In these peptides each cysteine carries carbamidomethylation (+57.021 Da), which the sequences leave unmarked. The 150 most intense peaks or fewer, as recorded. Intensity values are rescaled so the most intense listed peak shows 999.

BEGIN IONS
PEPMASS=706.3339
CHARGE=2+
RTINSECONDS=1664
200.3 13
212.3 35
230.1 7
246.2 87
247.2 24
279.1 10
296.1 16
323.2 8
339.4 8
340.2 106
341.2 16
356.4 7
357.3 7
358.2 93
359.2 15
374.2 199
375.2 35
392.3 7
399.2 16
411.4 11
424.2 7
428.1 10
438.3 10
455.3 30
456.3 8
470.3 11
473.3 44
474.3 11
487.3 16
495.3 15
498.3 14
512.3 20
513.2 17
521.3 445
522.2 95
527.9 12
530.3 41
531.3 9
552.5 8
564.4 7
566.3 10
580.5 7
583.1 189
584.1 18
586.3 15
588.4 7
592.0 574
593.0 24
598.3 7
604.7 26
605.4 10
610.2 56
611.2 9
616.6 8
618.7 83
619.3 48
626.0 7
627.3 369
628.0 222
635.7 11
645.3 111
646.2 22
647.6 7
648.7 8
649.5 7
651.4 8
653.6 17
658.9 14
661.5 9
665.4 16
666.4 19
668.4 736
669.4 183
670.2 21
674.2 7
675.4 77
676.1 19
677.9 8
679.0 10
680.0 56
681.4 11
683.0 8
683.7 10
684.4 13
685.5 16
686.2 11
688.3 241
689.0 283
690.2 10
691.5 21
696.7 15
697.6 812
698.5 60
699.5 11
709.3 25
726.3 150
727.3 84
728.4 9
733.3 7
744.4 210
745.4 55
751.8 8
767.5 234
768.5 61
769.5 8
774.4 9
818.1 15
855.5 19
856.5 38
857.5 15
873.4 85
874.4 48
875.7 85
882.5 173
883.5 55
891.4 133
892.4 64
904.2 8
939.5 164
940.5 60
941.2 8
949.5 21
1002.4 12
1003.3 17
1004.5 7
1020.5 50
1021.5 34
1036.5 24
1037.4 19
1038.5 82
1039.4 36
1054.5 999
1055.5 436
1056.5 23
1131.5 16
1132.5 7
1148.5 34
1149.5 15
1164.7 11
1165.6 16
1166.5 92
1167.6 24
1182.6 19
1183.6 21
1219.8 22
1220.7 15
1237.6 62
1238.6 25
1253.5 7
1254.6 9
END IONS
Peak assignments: [(246.2, "y2 +AR"), (374.2, "y3 +Q"), (521.3, "y4 +F"), (668.4, "y5 +F"), (767.5, "y6 +V"), (882.5, "y7 +D"), (939.5, "y8 +G"), (1054.5, "y9 +N[+0.9840]"), (592.0, "y10++ +Q"), (627.3, "y11++ +A"), (358.2, "b4"), (473.3, "b5 +N[+0.9840]"), (530.3, "b6 +G"), (645.3, "b7 +D"), (744.4, "b8 +V"), (891.4, "b9 +F"), (1038.5, "b10 +F"), (1166.5, "b11 +Q"), (1237.6, "b12 +A"), (1036.5, "y9-H2O"), (212.3, "b3-H2O"), (340.2, "b4-H2O"), (455.3, "b5-H2O"), (512.3, "b6-H2O"), (726.3, "b8-H2O"), (873.4, "b9-H2O"), (1020.5, "b10-H2O"), (1148.5, "b11-H2O"), (697.6, "precursor-H2O++"), (359.2, "b4 13C"), (375.2, "y3 13C"), (474.3, "b5 13C"), (522.2, "y4 13C"), (531.3, "b6 13C"), (646.2, "b7 13C"), (669.4, "y5 13C"), (745.4, "b8 13C"), (768.5, "y6 13C"), (883.5, "y7 13C"), (892.4, "b9 13C"), (940.5, "y8 13C"), (1037.4, "y9-H2O 13C"), (1039.4, "b10 13C"), (1055.5, "y9 13C"), (1167.6, "b11 13C"), (1238.6, "b12 13C")]
Possible identities:
- GTAQN[+0.9840]GDVFFQAR (99%)
PTMs: deamidation on N5
Monoisotopic mass: 1410.6528 Da
Cleavages seen: 11 of 12
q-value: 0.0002
Taxon: Eubacterium limosum
Precursor neutral mass: 1410.653 Da
Stretches of unproven order: G1-T2

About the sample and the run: The sample was taken from Eubacterium limosum. Sample conditions: strain: ATCC 8486; genome: CP019962.1; material: cells; treatment: gamma-butyrobetaine as growth substrate; dose: 50 mM; medium: defined anaerobic low salt medium. Digestion of the proteins employed trypsin. Which instrument? Orbitrap Fusion. Low-resolution MS/MS; allow 0.5 m/z on fragment masses.